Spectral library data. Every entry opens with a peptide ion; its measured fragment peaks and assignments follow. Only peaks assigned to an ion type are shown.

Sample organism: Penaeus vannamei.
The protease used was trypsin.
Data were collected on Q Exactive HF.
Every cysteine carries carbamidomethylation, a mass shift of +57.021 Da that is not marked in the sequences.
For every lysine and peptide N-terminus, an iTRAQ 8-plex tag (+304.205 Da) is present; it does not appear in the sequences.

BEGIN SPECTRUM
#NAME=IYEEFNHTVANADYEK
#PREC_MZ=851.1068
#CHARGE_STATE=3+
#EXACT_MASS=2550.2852
102.055, 0.078 [immonium E]
110.071, 1.000 [immonium H]
136.076, 0.407 [immonium Y]
418.294, 0.364 [b1]
451.314, 0.708 [y1]
580.359, 0.089 [y2]
619.308, 0.179 [b7++]
660.827, 0.317 [b8-H2O++]
669.823, 0.175 [b8++]
710.860, 0.066 [b9-NH3++]
743.425, 0.182 [y3]
754.882, 0.057 [b10++]
811.919, 0.079 [b11++]
839.439, 0.143 [b4]
845.417, 0.105 [precursor-NH3+++]
858.446, 0.113 [y4]
929.486, 0.098 [y5]
986.518, 0.093 [b5]
1043.529, 0.110 [y6]
1100.556, 0.284 [b6]
1114.565, 0.149 [y7]
1213.638, 0.101 [y8]
END SPECTRUM
Estimated probability: 0.99

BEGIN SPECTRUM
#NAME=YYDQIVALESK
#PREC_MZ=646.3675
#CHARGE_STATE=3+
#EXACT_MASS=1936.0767
101.071, 0.111 [immonium Q]
102.055, 0.184 [immonium E]
136.076, 0.752 [immonium Y]
357.177, 0.098 [int DQI]
440.276, 0.099 [a1]
451.315, 1.000 [y1]
468.273, 0.333 [b1]
538.348, 0.590 [y2]
631.337, 0.126 [b2]
667.391, 0.345 [y3]
746.359, 0.227 [b3]
780.479, 0.180 [y4]
851.515, 0.202 [y5]
874.422, 0.858 [b4]
987.508, 0.449 [b5]
1086.572, 0.106 [b6]
1157.611, 0.129 [b7]
END SPECTRUM
Estimated probability: 0.99

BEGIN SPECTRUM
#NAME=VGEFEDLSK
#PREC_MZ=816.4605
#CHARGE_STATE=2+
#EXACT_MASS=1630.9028
305.208, 0.530 [intact tag]
376.280, 0.181 [a1]
404.278, 1.000 [b1]
451.314, 0.628 [y1]
461.303, 0.226 [b2]
538.352, 0.207 [y2]
562.349, 0.104 [a3]
590.343, 0.260 [b3]
651.436, 0.215 [y3]
737.403, 0.111 [b4]
766.451, 0.124 [y4]
807.437, 0.079 [precursor-H2O++]
866.449, 0.138 [b5]
981.482, 0.366 [b6]
1042.557, 0.112 [y6]
1076.560, 0.118 [b7-H2O]
1094.546, 0.124 [b7]
1163.576, 0.072 [b8-H2O]
1228.638, 0.247 [y8]
END SPECTRUM
Estimated probability: 0.99

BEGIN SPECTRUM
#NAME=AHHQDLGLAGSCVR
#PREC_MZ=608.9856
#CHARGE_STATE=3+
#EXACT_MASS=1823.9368
101.071, 0.082 [immonium Q]
110.071, 1.000 [immonium H]
175.119, 0.277 [y1]
325.686, 0.217 [b3++]
376.247, 0.547 [b1]
381.148, 0.071 [int HQD]
389.715, 0.255 [b4++]
438.221, 0.041 [b5-H2O++]
438.718, 0.082 [b5-NH3++]
447.229, 0.698 [b5++]
485.312, 0.244 [a2]
503.773, 0.097 [b6++]
513.306, 0.548 [b2]
523.277, 0.044 [b7-H2O++]
532.281, 0.309 [b7++]
578.269, 0.221 [y5]
588.823, 0.069 [b8++]
603.311, 0.071 [precursor-NH3+++]
622.368, 0.054 [a3]
649.307, 0.301 [y6]
656.823, 0.111 [y12++]
762.394, 0.116 [y7]
819.413, 0.381 [y8]
932.498, 0.213 [y9]
1047.524, 0.244 [y10]
1175.581, 0.141 [y11]
END SPECTRUM
Estimated probability: 0.99